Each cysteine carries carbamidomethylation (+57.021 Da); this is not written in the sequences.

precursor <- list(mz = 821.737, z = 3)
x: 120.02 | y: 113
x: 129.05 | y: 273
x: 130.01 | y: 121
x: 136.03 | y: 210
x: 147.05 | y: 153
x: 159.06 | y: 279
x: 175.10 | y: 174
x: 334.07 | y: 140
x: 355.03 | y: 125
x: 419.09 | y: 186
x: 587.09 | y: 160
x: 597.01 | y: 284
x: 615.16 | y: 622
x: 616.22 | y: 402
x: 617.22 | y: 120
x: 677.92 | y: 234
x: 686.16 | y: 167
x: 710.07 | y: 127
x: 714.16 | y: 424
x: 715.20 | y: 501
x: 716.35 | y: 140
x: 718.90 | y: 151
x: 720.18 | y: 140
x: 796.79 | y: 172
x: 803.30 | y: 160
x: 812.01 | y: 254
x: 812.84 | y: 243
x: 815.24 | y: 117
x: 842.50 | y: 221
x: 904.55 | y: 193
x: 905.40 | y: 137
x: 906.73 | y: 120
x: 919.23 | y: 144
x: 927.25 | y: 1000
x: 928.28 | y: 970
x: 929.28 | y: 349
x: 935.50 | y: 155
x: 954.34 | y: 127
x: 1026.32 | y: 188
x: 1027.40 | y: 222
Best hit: QGAGGGVAGGELSYARSNNTVDNIR
ID confidence: 90%
Mods: none; Chemical formula: C100H163N35O38; Share of listed intensity explained: 8%; Backbone bonds with an ion: 3 of 24; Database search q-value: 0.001; From protein: Palmitoyltransferase ZDHHC8 (Zdhhc8, Q9W345); Stretches of unproven order: Q1-E11, S13-I24
Assigned peaks:
x: 120.02 | y: 113 | label: ?
x: 129.05 | y: 273 | label: ?
x: 130.01 | y: 121 | label: ?
x: 136.03 | y: 210 | label: imm(Y)
x: 147.05 | y: 153 | label: ?
x: 159.06 | y: 279 | label: ?
x: 175.10 | y: 174 | label: y1
x: 334.07 | y: 140 | label: ?
x: 355.03 | y: 125 | label: ?
x: 419.09 | y: 186 | label: ?
x: 587.09 | y: 160 | label: ?
x: 597.01 | y: 284 | label: ?
x: 615.16 | y: 622 | label: ?
x: 616.22 | y: 402 | label: ?
x: 617.22 | y: 120 | label: ?
x: 677.92 | y: 234 | label: ?
x: 686.16 | y: 167 | label: ?
x: 710.07 | y: 127 | label: ?
x: 714.16 | y: 424 | label: ?
x: 715.20 | y: 501 | label: ?
x: 716.35 | y: 140 | label: ?
x: 718.90 | y: 151 | label: ?
x: 720.18 | y: 140 | label: ?
x: 796.79 | y: 172 | label: ?
x: 803.30 | y: 160 | label: ?
x: 812.01 | y: 254 | label: y14^2
x: 812.84 | y: 243 | label: ?
x: 815.24 | y: 117 | label: ?
x: 842.50 | y: 221 | label: ?
x: 904.55 | y: 193 | label: ?
x: 905.40 | y: 137 | label: ?
x: 906.73 | y: 120 | label: ?
x: 919.23 | y: 144 | label: ?
x: 927.25 | y: 1000 | label: ?
x: 928.28 | y: 970 | label: ?
x: 929.28 | y: 349 | label: ?
x: 935.50 | y: 155 | label: ?
x: 954.34 | y: 127 | label: b12
x: 1026.32 | y: 188 | label: ?
x: 1027.40 | y: 222 | label: ?

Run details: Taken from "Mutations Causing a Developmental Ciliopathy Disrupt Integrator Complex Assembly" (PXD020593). Species listed for the study: Drosophila melanogaster and Homo sapiens. Conditions of this sample: strain: S2. The proteins underwent trypsin digestion. The peptides were measured on Orbitrap Fusion. MS2 resolution: low (0.5 m/z tolerance).